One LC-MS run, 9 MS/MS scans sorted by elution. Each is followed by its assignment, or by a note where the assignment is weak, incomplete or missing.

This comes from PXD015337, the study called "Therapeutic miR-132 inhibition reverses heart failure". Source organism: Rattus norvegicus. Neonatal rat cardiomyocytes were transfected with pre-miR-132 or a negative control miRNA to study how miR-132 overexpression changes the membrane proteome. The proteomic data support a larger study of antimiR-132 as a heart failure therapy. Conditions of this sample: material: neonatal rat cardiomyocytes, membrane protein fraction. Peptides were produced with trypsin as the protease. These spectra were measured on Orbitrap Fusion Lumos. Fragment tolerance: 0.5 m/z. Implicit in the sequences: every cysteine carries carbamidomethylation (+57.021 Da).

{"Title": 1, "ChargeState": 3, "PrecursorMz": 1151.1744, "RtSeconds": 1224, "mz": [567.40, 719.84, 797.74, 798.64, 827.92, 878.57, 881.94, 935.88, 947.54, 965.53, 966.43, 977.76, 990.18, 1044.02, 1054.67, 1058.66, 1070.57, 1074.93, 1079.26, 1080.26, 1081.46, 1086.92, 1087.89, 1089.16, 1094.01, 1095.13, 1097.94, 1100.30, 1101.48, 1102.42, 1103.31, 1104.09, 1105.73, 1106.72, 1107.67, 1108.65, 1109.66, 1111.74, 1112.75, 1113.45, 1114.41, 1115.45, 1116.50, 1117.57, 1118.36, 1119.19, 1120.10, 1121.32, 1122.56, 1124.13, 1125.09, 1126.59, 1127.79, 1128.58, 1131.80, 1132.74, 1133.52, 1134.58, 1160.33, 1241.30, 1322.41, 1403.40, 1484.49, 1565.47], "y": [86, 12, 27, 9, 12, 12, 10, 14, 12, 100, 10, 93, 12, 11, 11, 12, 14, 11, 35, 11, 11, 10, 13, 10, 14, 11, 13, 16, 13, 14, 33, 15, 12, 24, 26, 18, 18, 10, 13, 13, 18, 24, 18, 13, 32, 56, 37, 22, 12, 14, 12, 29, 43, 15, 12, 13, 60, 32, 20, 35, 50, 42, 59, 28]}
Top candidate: M(+15.99)EPTEQSQRSGM(+15.99)TSEFSQCFCNVGLVPNAK
Estimated confidence: 0.60
Assigned peaks: {"y23^3": 878.57, "y16^2": 935.88, "b8": 947.54, "y19^2 or b9": 1103.31, "y20^2": 1131.80}

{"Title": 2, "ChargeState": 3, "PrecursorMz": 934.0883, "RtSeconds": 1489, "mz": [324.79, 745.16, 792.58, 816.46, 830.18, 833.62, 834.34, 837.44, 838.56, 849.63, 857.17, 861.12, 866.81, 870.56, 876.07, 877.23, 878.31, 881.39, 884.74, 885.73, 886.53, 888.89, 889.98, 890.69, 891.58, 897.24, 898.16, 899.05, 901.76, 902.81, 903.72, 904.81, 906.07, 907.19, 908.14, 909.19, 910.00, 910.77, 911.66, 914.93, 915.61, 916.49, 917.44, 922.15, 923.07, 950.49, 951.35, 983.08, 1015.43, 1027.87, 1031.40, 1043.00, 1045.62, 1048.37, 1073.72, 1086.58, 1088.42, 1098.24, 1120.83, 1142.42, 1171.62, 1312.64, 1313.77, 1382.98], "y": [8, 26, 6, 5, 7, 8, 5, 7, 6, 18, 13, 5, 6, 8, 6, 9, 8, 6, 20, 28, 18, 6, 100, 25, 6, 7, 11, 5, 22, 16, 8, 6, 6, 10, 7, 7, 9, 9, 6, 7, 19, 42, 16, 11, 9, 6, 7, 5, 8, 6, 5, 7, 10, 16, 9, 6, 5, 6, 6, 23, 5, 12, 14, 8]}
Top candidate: (+42.01)-MERSPEEGAGPEPSGQSPATDSTRER
Estimated confidence: 0.90
Assigned peaks: {"y5^2": 324.79, "y14^2": 745.16, "y24^3": 833.62, "b17^2": 884.74, "y18^2": 922.15, "y19^2": 950.49, "b10": 1086.58, "b12": 1312.64, "b25^2": 1313.77}

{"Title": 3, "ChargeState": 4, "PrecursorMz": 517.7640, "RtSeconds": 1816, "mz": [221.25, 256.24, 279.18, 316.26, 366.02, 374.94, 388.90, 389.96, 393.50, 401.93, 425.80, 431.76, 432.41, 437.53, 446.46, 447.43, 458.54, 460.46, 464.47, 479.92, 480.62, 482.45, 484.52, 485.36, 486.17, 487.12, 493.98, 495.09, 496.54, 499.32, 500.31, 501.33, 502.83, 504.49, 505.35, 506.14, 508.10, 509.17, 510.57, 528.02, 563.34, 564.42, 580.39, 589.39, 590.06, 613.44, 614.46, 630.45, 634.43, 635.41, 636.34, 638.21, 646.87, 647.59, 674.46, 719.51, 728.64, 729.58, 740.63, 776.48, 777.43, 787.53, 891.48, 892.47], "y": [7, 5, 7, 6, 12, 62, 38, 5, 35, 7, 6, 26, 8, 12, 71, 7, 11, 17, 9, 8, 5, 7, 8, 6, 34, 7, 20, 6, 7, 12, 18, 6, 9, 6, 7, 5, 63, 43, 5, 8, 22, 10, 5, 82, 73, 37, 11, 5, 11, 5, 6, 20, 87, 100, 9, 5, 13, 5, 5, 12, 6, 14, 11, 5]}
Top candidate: VRIDEYDYSKPIEGQQK
Estimated confidence: 0.99
Assigned peaks: {"b2": 256.24, "b6^2": 388.90, "y10^3": 393.50, "y11^3": 431.76, "b7^2": 446.46, "y4": 460.46, "y8^2": 464.47, "b4": 484.52, "y12^3": 486.17, "y9^2": 508.10, "b8^2": 528.02, "y5": 589.39, "b5": 613.44, "b5 isotope": 614.46, "y11^2": 646.87, "y12^2": 728.64, "b12^2": 740.63, "b6": 776.48, "b6 isotope": 777.43, "b7": 891.48, "b7 isotope": 892.47}

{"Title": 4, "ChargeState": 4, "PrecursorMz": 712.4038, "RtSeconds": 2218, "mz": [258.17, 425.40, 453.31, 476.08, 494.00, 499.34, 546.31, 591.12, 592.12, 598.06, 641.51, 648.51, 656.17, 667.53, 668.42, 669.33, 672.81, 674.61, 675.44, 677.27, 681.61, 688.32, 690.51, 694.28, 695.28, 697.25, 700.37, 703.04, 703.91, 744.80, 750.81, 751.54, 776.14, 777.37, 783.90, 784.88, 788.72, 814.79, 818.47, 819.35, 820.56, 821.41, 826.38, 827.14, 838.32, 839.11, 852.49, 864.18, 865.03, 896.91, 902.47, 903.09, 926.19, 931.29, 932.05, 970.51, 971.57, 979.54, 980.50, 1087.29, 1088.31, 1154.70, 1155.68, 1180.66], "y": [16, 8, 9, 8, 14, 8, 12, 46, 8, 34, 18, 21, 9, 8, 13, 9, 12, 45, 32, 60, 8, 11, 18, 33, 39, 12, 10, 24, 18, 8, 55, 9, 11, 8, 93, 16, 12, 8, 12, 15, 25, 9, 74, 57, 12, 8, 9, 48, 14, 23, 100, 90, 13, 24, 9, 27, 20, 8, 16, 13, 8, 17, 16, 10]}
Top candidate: AADLQVQVTREPQKKPAPSQPLLFGK
Estimated confidence: 0.90
Assigned peaks: {"b3": 258.17, "y9^2": 494.00, "b5": 499.34, "y15^3": 546.31, "y6": 674.61, "y20^3": 750.81, "y21^3": 783.90, "y15^2": 818.47, "y22^3": 826.38, "y23^3": 864.18, "y24^3": 902.47, "b17^2": 931.29, "b18^2": 979.54, "b20^2": 1087.29, "y11": 1154.70, "y11 isotope": 1155.68}

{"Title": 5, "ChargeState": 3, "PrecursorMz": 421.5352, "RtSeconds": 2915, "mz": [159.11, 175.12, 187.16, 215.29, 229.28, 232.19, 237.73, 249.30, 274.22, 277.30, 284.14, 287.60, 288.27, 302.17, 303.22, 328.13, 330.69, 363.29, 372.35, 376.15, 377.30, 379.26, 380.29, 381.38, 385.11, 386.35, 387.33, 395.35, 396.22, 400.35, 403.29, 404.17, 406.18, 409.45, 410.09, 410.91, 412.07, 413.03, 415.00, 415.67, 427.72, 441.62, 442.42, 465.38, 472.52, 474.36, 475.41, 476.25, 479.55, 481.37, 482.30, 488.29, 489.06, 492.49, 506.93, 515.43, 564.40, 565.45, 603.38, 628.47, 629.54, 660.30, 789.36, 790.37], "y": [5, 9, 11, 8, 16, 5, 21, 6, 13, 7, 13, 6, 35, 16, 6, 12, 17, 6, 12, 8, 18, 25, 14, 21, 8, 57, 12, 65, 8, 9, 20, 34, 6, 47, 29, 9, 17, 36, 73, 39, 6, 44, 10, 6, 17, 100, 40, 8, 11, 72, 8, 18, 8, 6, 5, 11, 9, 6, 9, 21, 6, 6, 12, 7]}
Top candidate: DWRDSEWIR
Estimated confidence: 0.99
Assigned peaks: {"imm(W)": 159.11, "y1": 175.12, "y3^2": 237.73, "a2": 274.22, "b2-H2O": 284.14, "y2": 288.27, "b2 or y4^2": 302.17, "b5^2": 330.69, "b6-H2O^2": 386.35, "b6^2": 395.35, "y6^2": 403.29, "prec-H2O^3": 415.67, "y3": 474.36, "y3 isotope": 475.41, "y7^2": 481.37, "b7^2": 488.29, "y4": 603.38, "b5": 660.30, "b6": 789.36, "b6 isotope": 790.37}

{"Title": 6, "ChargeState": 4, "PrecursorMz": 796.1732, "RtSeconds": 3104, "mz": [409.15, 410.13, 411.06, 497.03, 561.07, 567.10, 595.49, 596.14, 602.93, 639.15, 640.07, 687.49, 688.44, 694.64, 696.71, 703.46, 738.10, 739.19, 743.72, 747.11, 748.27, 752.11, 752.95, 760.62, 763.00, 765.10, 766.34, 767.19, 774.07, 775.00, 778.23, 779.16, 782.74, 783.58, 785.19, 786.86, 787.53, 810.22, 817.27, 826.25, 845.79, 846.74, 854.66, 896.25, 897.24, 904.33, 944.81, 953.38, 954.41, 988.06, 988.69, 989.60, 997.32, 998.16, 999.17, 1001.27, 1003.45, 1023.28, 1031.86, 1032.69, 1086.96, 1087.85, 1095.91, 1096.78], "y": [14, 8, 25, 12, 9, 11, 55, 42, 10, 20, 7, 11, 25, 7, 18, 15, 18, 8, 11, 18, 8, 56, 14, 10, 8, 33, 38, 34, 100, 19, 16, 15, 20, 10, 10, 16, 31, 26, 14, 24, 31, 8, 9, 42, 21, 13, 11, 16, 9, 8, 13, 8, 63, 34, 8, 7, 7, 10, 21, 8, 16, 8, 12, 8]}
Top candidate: AHSSPASLQLGAGTLTASGVVSGPAATPAAQHLR
Estimated confidence: 0.90
Assigned peaks: {"b10^2": 497.03, "b12^2": 561.07, "y12^2": 595.49, "y14^2 or y22^3": 688.44, "y15^2 or b16-H2O^2": 738.10, "b16^2": 747.11, "y16^2": 766.34, "b17^2": 782.74, "y17^2": 810.22, "b18^2": 826.25, "y18^2": 845.79, "b19^2": 854.66, "y19^2": 896.25, "b20^2": 904.33, "b21^2": 953.38, "b22-H2O^2": 988.06, "b22^2": 997.32, "y22^2 or y33-H2O^3": 1031.86, "y24^2": 1095.91}

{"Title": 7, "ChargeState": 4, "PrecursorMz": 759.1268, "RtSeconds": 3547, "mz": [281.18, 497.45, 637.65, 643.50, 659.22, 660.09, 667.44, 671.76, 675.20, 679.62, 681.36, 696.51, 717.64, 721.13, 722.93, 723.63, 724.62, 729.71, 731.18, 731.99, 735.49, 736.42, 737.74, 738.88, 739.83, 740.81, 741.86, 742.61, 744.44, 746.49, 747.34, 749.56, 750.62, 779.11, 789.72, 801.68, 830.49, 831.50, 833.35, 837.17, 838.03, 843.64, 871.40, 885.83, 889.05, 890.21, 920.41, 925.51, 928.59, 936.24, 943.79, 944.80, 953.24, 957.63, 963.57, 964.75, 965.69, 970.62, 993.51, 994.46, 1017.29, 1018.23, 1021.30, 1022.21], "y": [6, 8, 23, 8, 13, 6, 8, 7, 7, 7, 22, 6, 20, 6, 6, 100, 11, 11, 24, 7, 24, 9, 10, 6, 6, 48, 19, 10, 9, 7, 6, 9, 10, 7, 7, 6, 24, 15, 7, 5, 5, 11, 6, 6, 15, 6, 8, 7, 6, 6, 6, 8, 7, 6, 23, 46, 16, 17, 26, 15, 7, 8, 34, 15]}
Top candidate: VHNVEPVESARIEPPDTGLYYDEYLK
Estimated confidence: 0.90
Assigned peaks: {"b6-NH3": 659.22, "b6-NH3 isotope": 660.09, "y5": 667.44, "b13^2": 731.18, "b20^3": 735.49, "y6": 830.49, "y6 isotope": 831.50, "b17^2": 936.24, "a9 or b25^3": 963.57, "b18^2": 964.75, "y7": 993.51, "y7 isotope": 994.46, "b19^2": 1021.30}

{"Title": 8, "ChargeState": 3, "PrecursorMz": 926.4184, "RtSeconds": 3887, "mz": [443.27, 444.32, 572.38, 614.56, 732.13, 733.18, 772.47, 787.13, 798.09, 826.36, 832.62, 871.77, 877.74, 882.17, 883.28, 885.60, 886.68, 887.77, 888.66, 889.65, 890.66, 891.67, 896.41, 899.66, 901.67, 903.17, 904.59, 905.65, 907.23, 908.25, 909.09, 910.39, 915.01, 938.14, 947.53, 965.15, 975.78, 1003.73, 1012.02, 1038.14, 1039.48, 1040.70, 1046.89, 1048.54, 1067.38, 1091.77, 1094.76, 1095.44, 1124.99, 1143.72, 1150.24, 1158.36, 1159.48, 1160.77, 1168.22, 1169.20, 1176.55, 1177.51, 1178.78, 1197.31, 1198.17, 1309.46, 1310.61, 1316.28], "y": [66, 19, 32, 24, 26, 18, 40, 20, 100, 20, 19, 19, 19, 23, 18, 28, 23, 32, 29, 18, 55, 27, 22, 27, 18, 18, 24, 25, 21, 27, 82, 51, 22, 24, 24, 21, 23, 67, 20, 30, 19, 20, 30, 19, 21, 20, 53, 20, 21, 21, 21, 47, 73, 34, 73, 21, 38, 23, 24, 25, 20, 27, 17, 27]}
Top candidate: NPSTEEMEEESTDENGLLSLEPAQK
Estimated confidence: 0.90
Assigned peaks: {"y4": 443.27, "y4 isotope": 444.32, "y5": 572.38, "y7": 772.47, "y8": 885.60, "b16^2": 890.66, "b17-H2O^2": 938.14, "b18^2": 1003.73, "b19-H2O^2": 1038.14, "b19^2": 1046.89, "b20-H2O^2": 1094.76, "y20^2": 1124.99, "b10-NH3 or b21-H2O^2": 1159.48, "b21^2": 1168.22, "b10": 1176.55, "b10 isotope": 1177.51, "b24^2": 1316.28}

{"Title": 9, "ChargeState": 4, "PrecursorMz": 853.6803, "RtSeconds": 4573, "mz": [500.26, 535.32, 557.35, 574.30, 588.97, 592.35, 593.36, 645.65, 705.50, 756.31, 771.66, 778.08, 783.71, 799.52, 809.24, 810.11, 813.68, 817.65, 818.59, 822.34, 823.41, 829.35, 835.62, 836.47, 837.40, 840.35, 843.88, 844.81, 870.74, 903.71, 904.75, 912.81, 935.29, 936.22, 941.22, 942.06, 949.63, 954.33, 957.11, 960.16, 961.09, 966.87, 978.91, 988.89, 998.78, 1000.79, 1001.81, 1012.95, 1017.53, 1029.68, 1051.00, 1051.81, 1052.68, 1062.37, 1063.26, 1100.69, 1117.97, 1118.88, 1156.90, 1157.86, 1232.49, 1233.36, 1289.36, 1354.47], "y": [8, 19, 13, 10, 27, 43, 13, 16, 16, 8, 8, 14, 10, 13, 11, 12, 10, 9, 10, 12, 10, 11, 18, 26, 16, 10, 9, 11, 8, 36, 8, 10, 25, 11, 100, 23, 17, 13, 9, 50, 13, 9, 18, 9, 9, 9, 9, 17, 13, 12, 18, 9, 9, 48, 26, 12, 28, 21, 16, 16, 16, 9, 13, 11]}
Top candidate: LVEKNIFSFYLNRDPTGQPGGELMLGGTDSR
Estimated confidence: 0.90
Assigned peaks: {"y5": 535.32, "y6-H2O": 574.30, "y6": 592.35, "y6 isotope": 593.36, "y7": 705.50, "y8": 836.47, "y8 isotope": 837.40, "b14^2": 870.74, "b25^3": 941.22, "y9": 949.63, "b26^3": 960.16, "y20^2": 1029.68, "b18^2": 1062.37, "b24^2": 1354.47}